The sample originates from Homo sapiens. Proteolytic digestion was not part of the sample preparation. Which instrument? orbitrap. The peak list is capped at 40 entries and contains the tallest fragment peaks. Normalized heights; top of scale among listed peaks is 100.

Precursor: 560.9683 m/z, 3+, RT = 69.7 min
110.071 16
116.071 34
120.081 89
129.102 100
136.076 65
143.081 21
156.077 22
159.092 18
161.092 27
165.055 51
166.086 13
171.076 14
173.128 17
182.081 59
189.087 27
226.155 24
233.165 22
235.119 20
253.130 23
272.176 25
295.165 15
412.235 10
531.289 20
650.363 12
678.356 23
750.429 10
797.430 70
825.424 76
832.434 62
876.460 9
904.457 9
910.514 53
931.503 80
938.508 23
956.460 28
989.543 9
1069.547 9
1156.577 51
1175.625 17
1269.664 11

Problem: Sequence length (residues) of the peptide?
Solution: 14 residues in total.

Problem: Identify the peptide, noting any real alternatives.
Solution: PKWISIMTERSVPH
Posterior probability: 0.99

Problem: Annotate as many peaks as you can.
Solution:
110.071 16 immonium H
116.071 34 unassigned
120.081 89 unassigned
129.102 100 unassigned
136.076 65 unassigned
143.081 21 unassigned
156.077 22 y(1)
159.092 18 immonium W
161.092 27 unassigned
165.055 51 unassigned
166.086 13 unassigned
171.076 14 unassigned
173.128 17 unassigned
182.081 59 unassigned
189.087 27 unassigned
226.155 24 b(2)
233.165 22 unassigned
235.119 20 y(2)-H2O
253.130 23 y(2)
272.176 25 unassigned
295.165 15 unassigned
412.235 10 b(3)
531.289 20 unassigned
650.363 12 unassigned
678.356 23 unassigned
750.429 10 unassigned
797.430 70 unassigned
825.424 76 y(7)
832.434 62 unassigned
876.460 9 unassigned
904.457 9 unassigned
910.514 53 unassigned
931.503 80 unassigned
938.508 23 unassigned
956.460 28 y(8)
989.543 9 unassigned
1069.547 9 y(9)
1156.577 51 y(10)
1175.625 17 unassigned
1269.664 11 y(11)
Apparently also in the isolation window: STVSRFFLY (2+), giving 182.081: y(1) | 189.087: b(2) | 295.165: y(2) | 531.289: b(5) | 678.356: b(6) | 832.434: y(6) | 931.503: y(7) | 938.508: b(8)